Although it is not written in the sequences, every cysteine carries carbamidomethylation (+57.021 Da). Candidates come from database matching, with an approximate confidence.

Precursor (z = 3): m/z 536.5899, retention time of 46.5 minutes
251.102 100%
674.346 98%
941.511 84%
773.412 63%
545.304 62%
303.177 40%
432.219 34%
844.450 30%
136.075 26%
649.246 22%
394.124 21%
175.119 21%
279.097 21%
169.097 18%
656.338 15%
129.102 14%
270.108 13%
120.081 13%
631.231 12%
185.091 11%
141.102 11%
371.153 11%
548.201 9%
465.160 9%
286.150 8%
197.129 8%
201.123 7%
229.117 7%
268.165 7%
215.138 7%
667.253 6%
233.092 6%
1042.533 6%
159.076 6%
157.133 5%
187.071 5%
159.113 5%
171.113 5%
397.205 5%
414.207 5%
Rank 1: DYDATTPAVEIEQR
How sure: 0.99
Modified residues: none
Calculated monoisotopic mass: 1606.7475 Da
Explained intensity: 87%
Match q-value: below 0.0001
Protein's organism: Sordaria macrospora
Neutral mass: 1606.748 Da
Order taken from the database: D1-Y2
Peaks accounted for: a2 251.102, y5 674.346, y8 941.511, y6 773.412, y4 545.304, y2 303.177, y3 432.219, y7 844.450, imm. Y 136.075, b6-H2O 649.246, b3 394.124, y1 175.119, b2 279.097, int(PA) 169.097, y5-H2O 656.338, int(PA-CO) 141.102, b5-H2O 548.201, b4 465.160, y2-NH3 286.150, int(VE-CO) 201.123, int(VE) 229.117, int(PAV) 268.165, b6 667.253, int(DA-CO) 159.076, int(DA) 187.071, int(AV) 171.113, int(PAVE) 397.205, y3-H2O 414.207

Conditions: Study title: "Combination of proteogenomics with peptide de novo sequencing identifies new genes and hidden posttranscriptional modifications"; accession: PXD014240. Sample origin: Sordaria macrospora. Conditions of this sample: strain: R19027 (wild type); genotype: wild type; genome: PRJNA391581; material: mycelium; time: 7 days; medium: BMM liquid medium; method: trypsin digestion, pH 8. The protease used was trypsin.